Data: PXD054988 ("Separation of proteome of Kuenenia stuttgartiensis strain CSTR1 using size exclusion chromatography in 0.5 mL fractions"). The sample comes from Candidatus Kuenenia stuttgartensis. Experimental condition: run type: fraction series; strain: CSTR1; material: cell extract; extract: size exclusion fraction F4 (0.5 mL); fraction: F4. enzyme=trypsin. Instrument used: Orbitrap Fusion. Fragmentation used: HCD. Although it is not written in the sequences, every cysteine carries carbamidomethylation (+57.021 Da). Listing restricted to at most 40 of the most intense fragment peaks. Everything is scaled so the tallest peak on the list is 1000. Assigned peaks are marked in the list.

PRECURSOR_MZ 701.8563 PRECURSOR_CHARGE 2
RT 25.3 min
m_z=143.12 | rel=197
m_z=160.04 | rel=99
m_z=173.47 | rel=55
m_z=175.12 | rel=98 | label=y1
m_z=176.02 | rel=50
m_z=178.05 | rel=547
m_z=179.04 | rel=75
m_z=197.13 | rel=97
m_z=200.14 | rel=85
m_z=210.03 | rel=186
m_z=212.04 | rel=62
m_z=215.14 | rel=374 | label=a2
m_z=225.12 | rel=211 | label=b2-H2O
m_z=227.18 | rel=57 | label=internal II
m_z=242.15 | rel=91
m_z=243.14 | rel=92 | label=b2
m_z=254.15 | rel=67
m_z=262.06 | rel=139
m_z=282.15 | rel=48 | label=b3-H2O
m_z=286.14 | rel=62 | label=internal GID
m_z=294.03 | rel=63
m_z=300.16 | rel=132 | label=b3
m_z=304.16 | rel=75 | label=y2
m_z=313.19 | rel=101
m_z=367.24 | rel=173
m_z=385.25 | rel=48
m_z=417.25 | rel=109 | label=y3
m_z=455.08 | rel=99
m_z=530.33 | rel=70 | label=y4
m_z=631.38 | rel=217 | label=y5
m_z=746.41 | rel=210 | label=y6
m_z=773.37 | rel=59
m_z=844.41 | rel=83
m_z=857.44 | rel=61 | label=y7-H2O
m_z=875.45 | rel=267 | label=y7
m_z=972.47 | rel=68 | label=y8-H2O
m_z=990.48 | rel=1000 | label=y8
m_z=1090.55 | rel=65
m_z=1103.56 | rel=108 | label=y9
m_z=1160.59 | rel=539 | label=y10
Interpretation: ELGIDEDTIIER (confidence 99%)
Mods: none; Molecular formula: C59H99N15O24; Precursor error: -0.5 ppm; Share of listed intensity explained: 61%; Bond coverage: 10 of 11; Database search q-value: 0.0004; Protein: siroheme decarboxylase (nirD/nirG, Q1PXI2); Protein positions: 31-42; Species: Kuenenia stuttgartiensis